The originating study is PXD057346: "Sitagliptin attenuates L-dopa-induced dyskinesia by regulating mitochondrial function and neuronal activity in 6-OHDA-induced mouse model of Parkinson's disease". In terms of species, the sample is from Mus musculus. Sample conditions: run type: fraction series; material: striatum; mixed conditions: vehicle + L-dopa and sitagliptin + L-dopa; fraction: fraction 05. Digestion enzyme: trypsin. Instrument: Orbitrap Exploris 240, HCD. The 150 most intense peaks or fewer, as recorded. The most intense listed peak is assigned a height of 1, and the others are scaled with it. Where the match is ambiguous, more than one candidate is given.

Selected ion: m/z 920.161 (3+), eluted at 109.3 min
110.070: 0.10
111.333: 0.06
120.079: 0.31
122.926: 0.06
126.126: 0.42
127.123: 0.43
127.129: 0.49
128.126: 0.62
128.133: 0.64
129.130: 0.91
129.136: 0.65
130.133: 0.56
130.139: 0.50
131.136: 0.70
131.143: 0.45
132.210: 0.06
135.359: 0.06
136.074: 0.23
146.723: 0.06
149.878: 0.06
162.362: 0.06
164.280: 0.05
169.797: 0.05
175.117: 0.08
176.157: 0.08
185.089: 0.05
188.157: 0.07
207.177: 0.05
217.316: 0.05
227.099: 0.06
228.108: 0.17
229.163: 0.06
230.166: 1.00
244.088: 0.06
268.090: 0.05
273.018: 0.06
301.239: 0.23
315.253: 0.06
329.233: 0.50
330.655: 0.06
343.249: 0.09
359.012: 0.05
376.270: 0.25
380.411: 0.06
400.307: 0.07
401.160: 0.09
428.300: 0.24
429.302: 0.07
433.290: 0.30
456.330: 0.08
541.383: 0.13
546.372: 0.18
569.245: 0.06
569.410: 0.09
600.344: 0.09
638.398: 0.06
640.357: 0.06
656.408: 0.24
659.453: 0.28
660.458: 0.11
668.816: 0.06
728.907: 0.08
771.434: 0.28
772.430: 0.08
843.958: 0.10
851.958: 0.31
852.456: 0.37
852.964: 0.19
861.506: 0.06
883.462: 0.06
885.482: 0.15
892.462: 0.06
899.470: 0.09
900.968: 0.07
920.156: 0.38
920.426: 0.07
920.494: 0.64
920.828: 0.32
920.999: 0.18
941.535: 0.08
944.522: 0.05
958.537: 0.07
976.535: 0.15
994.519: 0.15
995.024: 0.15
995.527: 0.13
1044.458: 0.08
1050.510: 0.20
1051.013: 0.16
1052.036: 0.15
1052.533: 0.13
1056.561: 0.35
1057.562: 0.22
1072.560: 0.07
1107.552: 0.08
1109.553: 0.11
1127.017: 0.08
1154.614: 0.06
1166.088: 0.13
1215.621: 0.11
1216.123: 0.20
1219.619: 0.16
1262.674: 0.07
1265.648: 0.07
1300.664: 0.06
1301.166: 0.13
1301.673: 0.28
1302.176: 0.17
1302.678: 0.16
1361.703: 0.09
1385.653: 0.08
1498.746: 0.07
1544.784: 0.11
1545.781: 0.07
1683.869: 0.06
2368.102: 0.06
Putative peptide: (+229.16)-VVLDDK(+42.01)DYFLFRDSDILGK(+229.16) [90%]
PTMs: a TMT 6/10/11-plex tag on the N-terminus, acetylation on K6 and a TMT 6/10/11-plex tag on K19 | Explained intensity: 77% | Backbone bonds with an ion: 15 of 18 | Precursor neutral mass: 2757.461 Da | Residues the ladder does not order: F9-L10, F11-R12, S14-D15
Fragment annotation: {"376.270": "y1", "433.290": "y2", "546.372": "y3", "659.453": "y4", "861.506": "y6", "976.535": "y7", "640.357": "y9++", "851.958": "y12++", "994.519": "y14++", "1052.036": "y15++", "1109.553": "y16++", "1166.088": "y17++", "1215.621": "y18++", "329.233": "b1", "428.300": "b2", "541.383": "b3", "656.408": "b4", "771.434": "b5", "941.535": "b6", "1056.561": "b7", "1219.619": "b8", "1050.510": "b15++", "1262.674": "y9-NH3", "638.398": "b4-H2O", "883.462": "b12-NH3++", "301.239": "a1", "400.307": "a2", "920.156": "p+++", "401.160": "int. DDK(+42.01)", "120.079": "immonium F", "136.074": "immonium Y", "230.166": "cleaved tag", "126.126": "reporter ion", "127.123": "reporter ion", "127.129": "reporter ion", "128.126": "reporter ion", "128.133": "reporter ion", "129.130": "reporter ion", "129.136": "reporter ion", "130.133": "reporter ion", "130.139": "reporter ion", "131.136": "reporter ion", "131.143": "reporter ion", "429.302": "b2 isotope", "660.458": "y4 isotope", "772.430": "b5 isotope", "852.456": "y12++ isotope", "852.964": "y12++ 2nd isotope", "920.494": "p+++ isotope", "920.828": "p+++ 2nd isotope", "995.024": "y14++ isotope", "995.527": "y14++ 2nd isotope", "1051.013": "b15++ isotope", "1052.533": "y15++ isotope", "1057.562": "b7 isotope", "1216.123": "y18++ isotope"}